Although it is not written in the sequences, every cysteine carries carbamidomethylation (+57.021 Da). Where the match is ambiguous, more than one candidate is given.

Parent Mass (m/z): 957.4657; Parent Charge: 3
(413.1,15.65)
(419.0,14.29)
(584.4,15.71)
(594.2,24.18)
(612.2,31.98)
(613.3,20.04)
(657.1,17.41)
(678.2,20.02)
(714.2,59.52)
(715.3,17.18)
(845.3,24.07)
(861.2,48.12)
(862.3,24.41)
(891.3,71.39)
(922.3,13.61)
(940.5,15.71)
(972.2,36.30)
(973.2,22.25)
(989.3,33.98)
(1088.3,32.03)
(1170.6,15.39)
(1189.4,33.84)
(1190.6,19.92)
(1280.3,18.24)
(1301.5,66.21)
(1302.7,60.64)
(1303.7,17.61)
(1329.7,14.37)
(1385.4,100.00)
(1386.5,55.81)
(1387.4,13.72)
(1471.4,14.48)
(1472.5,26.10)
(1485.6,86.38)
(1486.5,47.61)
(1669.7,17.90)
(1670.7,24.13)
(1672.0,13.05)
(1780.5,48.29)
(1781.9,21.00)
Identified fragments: 413.1 [y4]; 657.1 [y6]; 678.2 [b13++]; 714.2 [b7 or y7]; 861.2 [y8]; 862.3 [y8 iso1]; 989.3 [y9]; 1088.3 [y10]; 1189.4 [y11]; 1280.3 [y24++]; 1329.7 [y25++]; 1385.4 [y13]; 1386.5 [y13 iso1]; 1485.6 [b14]; 1486.5 [b14 iso1]
Plausible peptides: {"IVVTDADDALRQGMPVTVQFGDEAGHE": "90%"}
Formula: C122H192N34O44S
Precursor mass error: +7.0 ppm
Matched intensity: 48%
Cleavages seen: 10 of 26
Protein match: UPF0194 membrane protein YbhG (ybhG, Q8X7Y9)
Organism: Escherichia coli
Measured neutral mass: 2869.375 Da
Residues whose order the peaks leave open: I1-V2, T4-G13, P15-V16, F20-G21, D22-E23, A24-E27

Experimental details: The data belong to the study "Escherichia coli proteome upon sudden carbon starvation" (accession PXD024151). Sample from Escherichia coli. Sample conditions: material: cells. The digest was prepared with trypsin. The mass spectrometer used was LTQ Orbitrap Elite, with CID as the fragmentation method. Expect fragment mass errors of up to 0.5 m/z.